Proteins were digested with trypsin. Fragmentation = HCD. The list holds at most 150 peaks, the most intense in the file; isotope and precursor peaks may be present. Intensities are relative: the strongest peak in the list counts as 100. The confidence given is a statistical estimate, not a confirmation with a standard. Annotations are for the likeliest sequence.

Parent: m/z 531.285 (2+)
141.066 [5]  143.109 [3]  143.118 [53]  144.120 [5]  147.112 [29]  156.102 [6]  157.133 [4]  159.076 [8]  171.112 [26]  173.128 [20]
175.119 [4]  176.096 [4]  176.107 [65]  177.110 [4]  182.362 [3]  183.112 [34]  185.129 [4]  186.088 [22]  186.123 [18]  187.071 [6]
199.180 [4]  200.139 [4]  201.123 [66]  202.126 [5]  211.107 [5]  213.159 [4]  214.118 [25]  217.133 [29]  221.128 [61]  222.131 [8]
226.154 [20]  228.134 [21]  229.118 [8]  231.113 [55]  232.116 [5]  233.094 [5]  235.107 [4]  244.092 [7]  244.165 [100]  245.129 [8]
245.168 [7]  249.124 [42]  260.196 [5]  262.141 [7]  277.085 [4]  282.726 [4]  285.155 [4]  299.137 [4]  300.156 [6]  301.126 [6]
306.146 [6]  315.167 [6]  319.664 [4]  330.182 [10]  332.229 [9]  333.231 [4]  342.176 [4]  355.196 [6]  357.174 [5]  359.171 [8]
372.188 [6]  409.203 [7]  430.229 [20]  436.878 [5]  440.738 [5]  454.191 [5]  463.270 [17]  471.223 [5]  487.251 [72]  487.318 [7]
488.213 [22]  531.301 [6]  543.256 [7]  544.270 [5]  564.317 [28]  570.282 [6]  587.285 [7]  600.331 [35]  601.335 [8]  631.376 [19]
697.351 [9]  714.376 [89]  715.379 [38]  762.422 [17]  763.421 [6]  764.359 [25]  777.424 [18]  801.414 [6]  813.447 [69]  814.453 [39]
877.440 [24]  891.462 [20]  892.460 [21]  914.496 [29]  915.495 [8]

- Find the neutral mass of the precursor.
  A neutral mass of 1060.555 Da follows from (m/z − 1.00728) × 2.

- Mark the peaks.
  147.112 y1, 244.165 y2, 430.229 y4, 487.251 y5, 600.331 y6, 714.376 y7, 813.447 y8, 914.496 y9, 249.124 b2, 226.154 y2-H2O, 355.196 y3-H2O, 697.351 y7-NH3, 231.113 b2-H2O, 330.182 b3-H2O, 221.128 a2, 143.118 LG-CO internal, 159.076 GE-CO internal, 171.112 LG internal, 173.128 TV-CO internal, 183.112 TV-H2O internal, 186.123 VN-CO internal, 187.071 GE internal, 200.139 NL-CO internal, 201.123 TV internal, 214.118 VN internal, 228.134 NL internal, 244.092 GGE internal, 285.155 NLG internal, 315.167 TVN internal, 342.176 NLGG internal, 357.174 LGGE internal, 144.120 LG-CO internal 13C, 202.126 TV internal 13C, 222.131 a2 13C, 232.116 b2-H2O 13C, 245.168 y2 13C, 601.335 y6 13C, 715.379 y7 13C, 814.453 y8 13C, 915.495 y9 13C

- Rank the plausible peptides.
  1. FTVNLGGEPK - 0.99

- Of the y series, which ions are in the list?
  y1, y2, y4, y5, y6, y7, y8 and y9.

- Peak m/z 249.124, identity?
  m/z 249.124 corresponds to b2, i.e. the first 2 residues (FT), charge 1+.